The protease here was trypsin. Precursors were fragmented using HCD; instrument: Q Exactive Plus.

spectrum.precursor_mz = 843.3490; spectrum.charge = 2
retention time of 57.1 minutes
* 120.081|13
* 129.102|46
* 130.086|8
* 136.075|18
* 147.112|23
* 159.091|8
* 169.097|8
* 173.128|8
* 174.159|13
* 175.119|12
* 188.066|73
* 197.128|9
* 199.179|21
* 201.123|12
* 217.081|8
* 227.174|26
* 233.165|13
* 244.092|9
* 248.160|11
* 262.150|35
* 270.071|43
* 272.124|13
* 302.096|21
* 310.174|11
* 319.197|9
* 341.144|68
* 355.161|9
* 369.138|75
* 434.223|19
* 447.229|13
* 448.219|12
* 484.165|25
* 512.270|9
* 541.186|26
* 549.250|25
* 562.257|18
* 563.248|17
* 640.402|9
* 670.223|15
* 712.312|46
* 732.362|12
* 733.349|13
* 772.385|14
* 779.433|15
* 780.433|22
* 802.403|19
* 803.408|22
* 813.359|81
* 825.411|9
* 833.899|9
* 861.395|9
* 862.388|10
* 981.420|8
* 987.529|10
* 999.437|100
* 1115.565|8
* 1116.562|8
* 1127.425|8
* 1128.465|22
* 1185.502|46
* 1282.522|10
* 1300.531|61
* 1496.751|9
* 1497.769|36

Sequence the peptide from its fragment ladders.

The precursor m/z of 843.3490 at charge 2+ translates to a neutral mass of 1684.683 Da.

The y ladder begins at 19.018 (water plus a proton) and is read from the C-terminus:
y1 147.112: +128.094 = K
y2 248.160: +101.048 = T
y3 319.197: +71.037 = A
y4 434.223: +115.026 = D
y5 549.250: +115.027 = D
y6 712.312: +163.062 = Y
y7 813.359: +101.047 = T
y8 999.437: +186.078 = W
y? 1185.502: +186.065 = a gap consistent with W, or A + D, or E + G
y? 1300.531: +115.029 = D
Mass difference, last y ion to MH+: 385.16 = a gap that this step does not resolve

From these steps alone: <385.16>D<186.065>WTYDDATK.

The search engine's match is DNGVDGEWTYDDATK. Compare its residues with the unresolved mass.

Gap 385.16 -> DNGV (385.160)
Gap 186.065 -> GE (186.064)
The whole peptide comes to 1684.685 Da, against 1684.683 measured.

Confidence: 0.98
Explained peaks: {"y1": 147.11, "y2": 248.16, "y3": 319.20, "y4": 434.22, "y5": 549.25, "y6": 712.31, "y7": 813.36, "y8": 999.44, "y10": 1185.50, "y11": 1300.53, "y1-H2O": 129.10, "y1-NH3": 130.09, "y8-H2O": 981.42, "y11-H2O": 1282.52, "b3-NH3": 270.07, "b4-NH3": 369.14, "b5-NH3": 484.17, "b6-NH3": 541.19, "b7-NH3": 670.22, "int(GVD)": 272.12, "int(DGE)": 302.10, "immonium Y": 136.08, "immonium W": 159.09}